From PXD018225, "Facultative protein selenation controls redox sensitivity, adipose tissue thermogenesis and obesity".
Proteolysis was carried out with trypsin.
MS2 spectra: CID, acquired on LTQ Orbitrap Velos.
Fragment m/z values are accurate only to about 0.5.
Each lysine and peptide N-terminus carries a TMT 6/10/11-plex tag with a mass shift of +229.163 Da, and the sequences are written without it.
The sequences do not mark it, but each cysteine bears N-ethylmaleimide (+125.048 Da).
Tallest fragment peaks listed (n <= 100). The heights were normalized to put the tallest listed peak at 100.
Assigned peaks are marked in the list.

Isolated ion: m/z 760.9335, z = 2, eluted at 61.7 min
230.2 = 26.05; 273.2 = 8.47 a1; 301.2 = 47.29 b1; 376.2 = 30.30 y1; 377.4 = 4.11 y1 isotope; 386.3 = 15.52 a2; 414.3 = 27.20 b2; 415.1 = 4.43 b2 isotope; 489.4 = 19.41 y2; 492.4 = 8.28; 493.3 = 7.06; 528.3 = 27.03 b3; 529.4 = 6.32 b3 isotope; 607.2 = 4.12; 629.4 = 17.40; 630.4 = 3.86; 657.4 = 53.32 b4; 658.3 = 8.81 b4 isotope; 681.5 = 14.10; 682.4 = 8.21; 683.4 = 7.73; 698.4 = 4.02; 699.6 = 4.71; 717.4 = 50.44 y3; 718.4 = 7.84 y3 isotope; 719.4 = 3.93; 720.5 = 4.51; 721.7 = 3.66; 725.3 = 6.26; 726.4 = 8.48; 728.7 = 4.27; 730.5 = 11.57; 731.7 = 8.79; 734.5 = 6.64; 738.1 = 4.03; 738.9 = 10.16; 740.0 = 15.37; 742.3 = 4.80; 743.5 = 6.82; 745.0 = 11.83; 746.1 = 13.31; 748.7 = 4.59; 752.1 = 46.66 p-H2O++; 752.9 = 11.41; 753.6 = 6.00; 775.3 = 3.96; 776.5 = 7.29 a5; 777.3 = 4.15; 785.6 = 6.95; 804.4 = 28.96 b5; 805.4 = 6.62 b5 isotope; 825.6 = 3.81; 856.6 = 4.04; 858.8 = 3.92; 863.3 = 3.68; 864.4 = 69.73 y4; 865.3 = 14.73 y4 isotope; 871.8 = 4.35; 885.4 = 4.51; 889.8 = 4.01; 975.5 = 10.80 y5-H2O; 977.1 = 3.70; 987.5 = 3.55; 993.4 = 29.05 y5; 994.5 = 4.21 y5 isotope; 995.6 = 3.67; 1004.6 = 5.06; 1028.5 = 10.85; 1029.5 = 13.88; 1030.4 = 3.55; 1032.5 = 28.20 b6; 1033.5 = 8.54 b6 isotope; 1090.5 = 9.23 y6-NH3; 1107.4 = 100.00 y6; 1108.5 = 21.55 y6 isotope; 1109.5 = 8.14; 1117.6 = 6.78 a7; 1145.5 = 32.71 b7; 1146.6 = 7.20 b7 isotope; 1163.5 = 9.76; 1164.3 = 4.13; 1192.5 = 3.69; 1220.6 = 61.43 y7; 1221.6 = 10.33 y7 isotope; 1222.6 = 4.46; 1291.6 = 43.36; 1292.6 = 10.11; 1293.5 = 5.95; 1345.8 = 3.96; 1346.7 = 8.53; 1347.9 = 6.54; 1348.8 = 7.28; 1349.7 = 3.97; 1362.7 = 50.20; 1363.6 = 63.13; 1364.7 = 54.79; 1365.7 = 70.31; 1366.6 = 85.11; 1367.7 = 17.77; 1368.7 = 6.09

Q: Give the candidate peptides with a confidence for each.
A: AINEFCLK
Estimated confidence: 99%

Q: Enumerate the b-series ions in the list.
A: b1, b2, b3, b4, b5, b6 and b7.

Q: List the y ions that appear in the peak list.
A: y1, y2, y3, y4, y5, y6 and y7.

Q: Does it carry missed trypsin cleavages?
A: No missed cleavages.